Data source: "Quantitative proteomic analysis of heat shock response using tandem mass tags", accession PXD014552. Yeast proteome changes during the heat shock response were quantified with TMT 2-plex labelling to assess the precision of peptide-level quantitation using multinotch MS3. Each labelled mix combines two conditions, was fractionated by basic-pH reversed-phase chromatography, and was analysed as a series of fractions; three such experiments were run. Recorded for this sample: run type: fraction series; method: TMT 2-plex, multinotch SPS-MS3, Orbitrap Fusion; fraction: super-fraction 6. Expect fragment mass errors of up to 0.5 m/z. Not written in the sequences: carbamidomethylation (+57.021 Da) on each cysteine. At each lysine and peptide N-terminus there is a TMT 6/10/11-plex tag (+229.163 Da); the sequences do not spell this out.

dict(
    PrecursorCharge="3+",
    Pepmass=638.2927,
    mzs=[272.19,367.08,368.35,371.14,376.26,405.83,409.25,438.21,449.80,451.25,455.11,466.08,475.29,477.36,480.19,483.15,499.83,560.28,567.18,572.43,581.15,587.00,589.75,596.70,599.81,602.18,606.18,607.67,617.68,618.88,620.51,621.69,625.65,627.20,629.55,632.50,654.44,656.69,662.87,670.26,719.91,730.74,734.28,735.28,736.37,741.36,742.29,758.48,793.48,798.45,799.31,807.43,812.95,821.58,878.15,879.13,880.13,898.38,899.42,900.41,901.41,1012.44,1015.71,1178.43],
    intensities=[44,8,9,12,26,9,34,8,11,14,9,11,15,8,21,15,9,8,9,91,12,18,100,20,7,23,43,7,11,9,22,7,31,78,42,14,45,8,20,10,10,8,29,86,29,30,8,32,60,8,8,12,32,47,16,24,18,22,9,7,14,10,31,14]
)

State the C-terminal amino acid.
R = arginine.

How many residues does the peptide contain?
It contains 12 residues.

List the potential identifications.
SYFNCNYYYHPR
ID confidence: secure

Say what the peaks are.
ion	m/z
b7^2	589.75
y4	572.43
y5	735.28
b3	627.20
b10^2	821.58
y2	272.19
y3	409.25
b4	741.36
y5 13C	736.37
y6	898.38
b2	480.19
y8^2	587.00
precursor-H2O^3	632.50
b7	1178.43
b5	901.41
y6^2	449.80
y7	1012.44
y6 13C	899.42
y5^2	368.35
b4 13C	742.29

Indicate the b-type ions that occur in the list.
b2, b3, b4, b5, b7 and b10.

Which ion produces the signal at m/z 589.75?
The peak at m/z 589.75 belongs to b7^2, i.e. the first 7 residues (SYFNCNY), charge 2+.

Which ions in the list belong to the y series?
y2, y3, y4, y5, y6, y7 and y8.